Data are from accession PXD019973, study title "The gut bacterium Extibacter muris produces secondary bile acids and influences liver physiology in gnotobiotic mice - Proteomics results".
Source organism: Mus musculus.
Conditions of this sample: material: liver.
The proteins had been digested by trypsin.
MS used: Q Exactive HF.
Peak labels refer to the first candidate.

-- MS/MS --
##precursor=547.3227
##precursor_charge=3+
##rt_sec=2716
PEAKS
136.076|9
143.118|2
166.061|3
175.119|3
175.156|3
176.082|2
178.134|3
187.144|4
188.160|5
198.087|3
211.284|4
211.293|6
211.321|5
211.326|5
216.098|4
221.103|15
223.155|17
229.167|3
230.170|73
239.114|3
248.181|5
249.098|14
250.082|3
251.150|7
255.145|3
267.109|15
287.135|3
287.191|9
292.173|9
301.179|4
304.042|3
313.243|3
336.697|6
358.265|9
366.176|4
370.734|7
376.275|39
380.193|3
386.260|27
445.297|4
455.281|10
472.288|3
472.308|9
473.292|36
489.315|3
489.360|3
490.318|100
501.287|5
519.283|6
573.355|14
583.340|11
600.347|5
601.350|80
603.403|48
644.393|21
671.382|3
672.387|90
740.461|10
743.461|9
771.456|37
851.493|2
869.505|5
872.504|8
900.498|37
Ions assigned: 376.275: y1, 490.318: y2, 603.403: y3, 740.461: y4, 370.734: y4++, 869.505: y5, 287.191: b1, 386.260: b2, 473.292: b3, 601.350: b4, 672.387: b5, 771.456: b6, 900.498: b7, 519.283: b8++, 472.308: y2-H2O, 851.493: y5-H2O, 455.281: b3-H2O, 583.340: b4-H2O, 358.265: a2, 445.297: a3, 573.355: a4, 644.393: a5, 743.461: a6, 872.504: a7, 198.087: internal SQ-H2O, 216.098: internal SQ, 223.155: internal HI-CO, 239.114: internal EH-CO, 249.098: internal EH-H2O, 251.150: internal HI, 267.109: internal EH, 287.135: internal SQA, 366.176: internal VEH, 380.193: internal EHI, 230.170: cleaved tag
Top hit: [+229.1629]-GVSQAVEHINK[+229.1629] - 0.99
Mods: a TMT 6/10/11-plex tag on the N-terminus and a TMT 6/10/11-plex tag on K11; Molecular formula: C66[13C]8H124N18[15N]2O21; Mass error: +0.2 ppm; Share of listed intensity explained: 86%; Bond coverage: 10 of 10; Measured neutral mass: 1638.946 Da